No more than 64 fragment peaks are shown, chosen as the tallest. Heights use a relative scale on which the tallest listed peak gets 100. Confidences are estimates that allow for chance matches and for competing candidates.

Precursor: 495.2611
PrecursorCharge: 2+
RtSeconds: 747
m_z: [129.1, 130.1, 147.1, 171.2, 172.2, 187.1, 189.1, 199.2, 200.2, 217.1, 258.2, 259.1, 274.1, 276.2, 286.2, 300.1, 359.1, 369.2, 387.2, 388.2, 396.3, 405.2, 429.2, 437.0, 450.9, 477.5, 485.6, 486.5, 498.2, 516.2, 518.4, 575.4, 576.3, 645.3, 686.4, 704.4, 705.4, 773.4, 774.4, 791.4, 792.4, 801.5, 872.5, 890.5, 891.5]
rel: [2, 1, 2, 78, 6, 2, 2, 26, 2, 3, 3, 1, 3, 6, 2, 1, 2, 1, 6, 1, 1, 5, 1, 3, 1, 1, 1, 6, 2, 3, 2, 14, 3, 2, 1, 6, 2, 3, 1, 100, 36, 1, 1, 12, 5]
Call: VVSEGLEEK [almost certain, 99%]
Elemental formula: C42H72N10O17 | Cleavages seen: 7 of 8 | Protein match: 37kDa nucleoid-associated protein (Ccel_3208, B8I0U2) | Neutral mass: 988.508 Da
Labelled peaks:
* 791.4 = y7+
* 171.2 = a2+
* 792.4 = y7+ iso1
* 199.2 = b2+
* 575.4 = y5+
* 890.5 = y8+
* 276.2 = y2+
* 704.4 = y6+
* 486.5 = precursor-H2O++
* 891.5 = y8+ iso1
* 405.2 = y3+
* 576.3 = y5+ iso1
* 773.4 = y7-H2O+
* 129.1 = y1-H2O+
* 147.1 = y1+
* 705.4 = y6+ iso1

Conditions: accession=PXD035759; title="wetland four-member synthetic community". Experimental condition: organism: Ruminiclostridium cellulolyticum + Desulfovibrio vulgaris + Methanospirillum hungatei + Methanosaeta concilii; strain: H10 + Hildenborough + JF-1 + GP6; material: cells (quad-culture cell pellet); medium: modified VM medium with 10 g/L cellulose. The digestion used trypsin. The instrument in this experiment was LTQ Orbitrap Elite; ions were fragmented by HCD. MS2 resolution: low (0.5 m/z tolerance).